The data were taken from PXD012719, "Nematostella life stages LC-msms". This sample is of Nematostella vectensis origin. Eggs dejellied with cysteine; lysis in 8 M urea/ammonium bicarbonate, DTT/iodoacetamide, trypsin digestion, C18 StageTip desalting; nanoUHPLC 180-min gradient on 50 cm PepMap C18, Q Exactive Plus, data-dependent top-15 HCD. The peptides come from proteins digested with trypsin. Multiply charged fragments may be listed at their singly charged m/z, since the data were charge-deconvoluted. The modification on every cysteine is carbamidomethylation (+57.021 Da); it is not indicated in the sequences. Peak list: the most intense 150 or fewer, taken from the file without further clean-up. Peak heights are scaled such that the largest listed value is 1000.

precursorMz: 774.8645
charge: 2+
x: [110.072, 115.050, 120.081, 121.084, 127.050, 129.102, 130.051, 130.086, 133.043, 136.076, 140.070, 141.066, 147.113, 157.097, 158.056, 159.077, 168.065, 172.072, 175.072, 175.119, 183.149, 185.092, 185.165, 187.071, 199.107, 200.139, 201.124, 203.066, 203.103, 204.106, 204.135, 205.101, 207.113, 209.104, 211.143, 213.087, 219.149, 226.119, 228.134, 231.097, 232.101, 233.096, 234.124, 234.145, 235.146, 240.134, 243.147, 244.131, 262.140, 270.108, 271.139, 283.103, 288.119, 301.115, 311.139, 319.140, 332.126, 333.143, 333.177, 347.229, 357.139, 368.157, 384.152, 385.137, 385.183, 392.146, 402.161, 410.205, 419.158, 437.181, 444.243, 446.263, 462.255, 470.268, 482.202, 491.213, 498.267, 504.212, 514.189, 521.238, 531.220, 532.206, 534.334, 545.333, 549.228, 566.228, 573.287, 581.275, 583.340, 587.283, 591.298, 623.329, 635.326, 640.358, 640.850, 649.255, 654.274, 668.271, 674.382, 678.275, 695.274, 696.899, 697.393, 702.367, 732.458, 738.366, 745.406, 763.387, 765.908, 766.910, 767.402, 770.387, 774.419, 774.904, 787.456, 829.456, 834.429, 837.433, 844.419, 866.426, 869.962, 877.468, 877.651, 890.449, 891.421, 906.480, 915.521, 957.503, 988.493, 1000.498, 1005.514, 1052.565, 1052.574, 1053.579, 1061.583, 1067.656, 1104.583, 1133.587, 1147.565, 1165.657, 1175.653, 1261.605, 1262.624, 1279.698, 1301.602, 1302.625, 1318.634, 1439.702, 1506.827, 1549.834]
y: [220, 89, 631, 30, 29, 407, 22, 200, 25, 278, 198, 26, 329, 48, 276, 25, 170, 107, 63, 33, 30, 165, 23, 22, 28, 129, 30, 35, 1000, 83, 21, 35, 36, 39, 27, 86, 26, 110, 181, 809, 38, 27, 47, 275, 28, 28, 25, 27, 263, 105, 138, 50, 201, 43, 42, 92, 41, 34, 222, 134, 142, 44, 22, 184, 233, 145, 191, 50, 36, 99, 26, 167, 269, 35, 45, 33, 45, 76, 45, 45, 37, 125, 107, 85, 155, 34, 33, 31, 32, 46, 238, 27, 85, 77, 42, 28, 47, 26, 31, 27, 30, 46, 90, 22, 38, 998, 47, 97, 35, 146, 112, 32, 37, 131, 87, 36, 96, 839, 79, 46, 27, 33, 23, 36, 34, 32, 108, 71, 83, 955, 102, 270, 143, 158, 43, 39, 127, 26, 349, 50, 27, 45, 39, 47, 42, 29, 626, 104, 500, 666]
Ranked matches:
1. TEGNFYVFEDLSK (99%)
Elemental formula: C71H101N15O24
Error: +0.0 ppm
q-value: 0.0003
From protein: 26S proteasome non-ATPase regulatory subunit 8 (NEMVEDRAFT_v1g190193, A7SIL7)
Position in protein: 228-240
Protein's organism: Nematostella vectensis
Order taken from the database: T1-E2
Fragment annotation: 203.10 -> a2, 738.37 -> y6, 1000.50 -> y8, 837.43 -> y7, 231.10 -> b2, 120.08 -> Imm-F, 1318.63 -> y11, 129.10 -> y1-H2O, 1147.57 -> y9, 147.11 -> y1, 136.08 -> Imm-Y, 234.15 -> y2, 462.26 -> y4, 591.30 -> y5, 288.12 -> b3, 130.09 -> y1-NH3, 402.16 -> b4, 385.14 -> b4-NH3, 549.23 -> b5, 392.15 -> internal FED, 347.23 -> y3, 532.21 -> b5-NH3, 172.07 -> internal GN, 270.11 -> b3-H2O, 319.14 -> internal GNF, 213.09 -> b2-H2O, 204.11 -> a2 isotope, 410.21 -> internal FYV, 283.10 -> internal EGN-H2O, 482.20 -> internal GNFY, 1261.61 -> y10, 521.24 -> a5, 301.12 -> internal EGN, 1301.60 -> y11-NH3, 311.14 -> internal FY, 232.10 -> b2 isotope, 531.22 -> b5-H2O, 491.21 -> internal VFED, 573.29 -> y5-H2O, 201.12 -> internal LS, 121.08 -> Imm-F isotope, 235.15 -> y2 isotope, 444.24 -> y4-H2O, 159.08 -> internal EG-CO, 187.07 -> internal EG, 384.15 -> b4-H2O